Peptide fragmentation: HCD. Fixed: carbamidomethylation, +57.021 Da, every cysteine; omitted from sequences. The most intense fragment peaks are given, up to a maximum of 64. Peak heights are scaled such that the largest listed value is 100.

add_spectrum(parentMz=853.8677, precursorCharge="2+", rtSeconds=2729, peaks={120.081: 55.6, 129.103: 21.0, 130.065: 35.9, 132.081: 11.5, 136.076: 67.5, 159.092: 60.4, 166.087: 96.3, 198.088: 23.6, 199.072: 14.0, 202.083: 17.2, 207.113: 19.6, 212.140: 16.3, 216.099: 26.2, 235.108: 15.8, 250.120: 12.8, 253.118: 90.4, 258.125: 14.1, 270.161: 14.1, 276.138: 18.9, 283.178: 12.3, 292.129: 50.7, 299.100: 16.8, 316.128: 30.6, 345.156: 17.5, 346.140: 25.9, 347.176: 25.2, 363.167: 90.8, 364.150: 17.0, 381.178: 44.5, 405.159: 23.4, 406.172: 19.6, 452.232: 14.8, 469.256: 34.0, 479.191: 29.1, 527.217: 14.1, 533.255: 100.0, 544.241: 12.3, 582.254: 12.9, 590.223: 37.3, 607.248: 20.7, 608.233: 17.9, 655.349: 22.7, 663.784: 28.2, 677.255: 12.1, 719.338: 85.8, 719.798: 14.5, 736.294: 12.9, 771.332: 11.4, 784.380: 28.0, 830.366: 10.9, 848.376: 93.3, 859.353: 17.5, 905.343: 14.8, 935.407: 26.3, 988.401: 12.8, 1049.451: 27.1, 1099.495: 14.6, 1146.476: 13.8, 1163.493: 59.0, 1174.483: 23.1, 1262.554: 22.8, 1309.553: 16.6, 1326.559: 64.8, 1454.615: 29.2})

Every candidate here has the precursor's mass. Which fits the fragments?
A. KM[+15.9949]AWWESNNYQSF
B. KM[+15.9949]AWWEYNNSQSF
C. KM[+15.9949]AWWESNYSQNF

Best fit: A
Ion types: b and y; matched: 20 for A, 16 for B and 12 for C.

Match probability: 99%
Fragment annotation: 120.081 imm. F, 136.076 imm. Y, 159.092 imm. W, 166.087 y1, 198.088 int. QS-H2O, 202.083 int. SN, 212.140 b2-CH4SO, 216.099 int. QS, 235.108 y2-H2O, 253.118 y2, 258.125 b2-H2O, 276.138 b2, 283.178 b3-CH4SO, 292.129 int. YQ, 316.128 int. WE, 347.176 b3, 363.167 y3-H2O, 364.150 y3-NH3, 381.178 y3, 405.159 int. M[+15.9949]AW, 406.172 int. NYQ, 469.256 b4-CH4SO, 479.191 int. SNNY, 527.217 y4-NH3, 533.255 b4, 544.241 y4, 582.254 b9++, 663.784 b10++, 719.338 b5, 771.332 b12++, 784.380 b6-CH4SO, 830.366 b6-H2O, 848.376 b6, 859.353 y7, 935.407 b7, 988.401 y8, 1049.451 b8, 1099.495 b9-CH4SO, 1146.476 b9-NH3, 1163.493 b9, 1174.483 y9, 1262.554 b10-CH4SO, 1326.559 b10, 1454.615 b11